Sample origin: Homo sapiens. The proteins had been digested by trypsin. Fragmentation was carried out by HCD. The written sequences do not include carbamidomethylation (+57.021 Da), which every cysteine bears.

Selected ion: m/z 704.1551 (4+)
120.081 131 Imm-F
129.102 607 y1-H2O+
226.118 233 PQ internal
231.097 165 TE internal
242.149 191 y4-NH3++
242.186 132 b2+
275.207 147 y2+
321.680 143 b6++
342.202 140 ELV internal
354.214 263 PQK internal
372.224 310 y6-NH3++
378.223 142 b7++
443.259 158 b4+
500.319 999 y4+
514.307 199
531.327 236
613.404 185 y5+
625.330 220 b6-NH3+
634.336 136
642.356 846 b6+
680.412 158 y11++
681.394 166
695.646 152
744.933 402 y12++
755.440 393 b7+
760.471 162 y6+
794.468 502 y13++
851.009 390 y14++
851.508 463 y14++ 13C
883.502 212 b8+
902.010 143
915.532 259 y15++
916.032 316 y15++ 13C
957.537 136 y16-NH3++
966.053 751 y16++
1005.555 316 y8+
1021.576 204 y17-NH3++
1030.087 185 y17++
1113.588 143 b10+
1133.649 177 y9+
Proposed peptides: {"KISNAQLQTELVEILKNMFLPQKK": 0.99}
Chemical formula: C127H217N33O36S
Calculated monoisotopic mass: 2812.5885 Da
Precursor mass error: +1.0 ppm
Intensity explained: 91%
Cleavages seen: 16 of 23
Protein's organism: Homo sapiens
Observed mass: 2812.591 Da